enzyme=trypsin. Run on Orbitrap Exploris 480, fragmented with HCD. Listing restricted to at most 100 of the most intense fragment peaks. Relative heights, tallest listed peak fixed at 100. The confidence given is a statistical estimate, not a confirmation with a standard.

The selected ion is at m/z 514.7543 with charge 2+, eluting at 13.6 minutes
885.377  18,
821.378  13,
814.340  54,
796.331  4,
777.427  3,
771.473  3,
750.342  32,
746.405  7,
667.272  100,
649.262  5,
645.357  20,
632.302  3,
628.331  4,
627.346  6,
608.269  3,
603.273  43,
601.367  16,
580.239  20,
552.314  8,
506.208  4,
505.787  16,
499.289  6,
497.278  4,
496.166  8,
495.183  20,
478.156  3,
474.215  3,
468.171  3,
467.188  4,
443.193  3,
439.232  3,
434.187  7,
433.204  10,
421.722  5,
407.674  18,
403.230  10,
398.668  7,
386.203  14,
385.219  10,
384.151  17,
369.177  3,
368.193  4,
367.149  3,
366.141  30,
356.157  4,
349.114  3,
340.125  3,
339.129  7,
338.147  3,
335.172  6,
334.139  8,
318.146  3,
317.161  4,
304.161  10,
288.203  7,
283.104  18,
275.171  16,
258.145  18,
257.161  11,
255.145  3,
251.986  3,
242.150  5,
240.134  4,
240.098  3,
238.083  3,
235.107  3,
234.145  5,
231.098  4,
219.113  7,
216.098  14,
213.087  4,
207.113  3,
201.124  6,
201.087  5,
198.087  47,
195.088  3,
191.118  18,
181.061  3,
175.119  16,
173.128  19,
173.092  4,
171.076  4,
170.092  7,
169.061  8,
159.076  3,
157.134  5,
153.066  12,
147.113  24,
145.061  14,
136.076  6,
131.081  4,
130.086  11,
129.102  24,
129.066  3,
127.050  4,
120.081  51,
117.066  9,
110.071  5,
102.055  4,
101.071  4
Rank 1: (pyro)-QGNTELQQK 99%
Formula: C42H69N13O17
Error: +0.6 ppm
Intensity explained: 28%
Bonds covered: 6 of 8
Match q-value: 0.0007
Residues whose order the peaks leave open: Q1-G2, E5-L6
Interpreted peaks:
- 101.071: imm(Q)
- 102.055: imm(E)
- 129.102: y1-H2O
- 130.086: y1-NH3
- 147.113: y1
- 169.061: b2
- 257.161: y2-H2O
- 258.145: y2-NH3
- 275.171: y2
- 283.104: b3
- 356.157: a4
- 366.141: b4-H2O
- 384.151: b4
- 385.219: y3-H2O
- 386.203: y3-NH3
- 403.230: y3
- 421.722: y7-H2O++
- 495.183: b5-H2O
- 496.166: b5-NH3
- 499.289: y4-NH3
- 608.269: b6-H2O
- 627.346: y5-H2O
- 628.331: y5-NH3
- 645.357: y5
- 746.405: y6
Probably mixed in: GSAFSM(ox)EER [z=2] - b2 145.061, y1 175.119, b3 216.098, y2 304.161, y3 433.204, y4 580.239, y5 667.272, y6 814.340, y7 885.377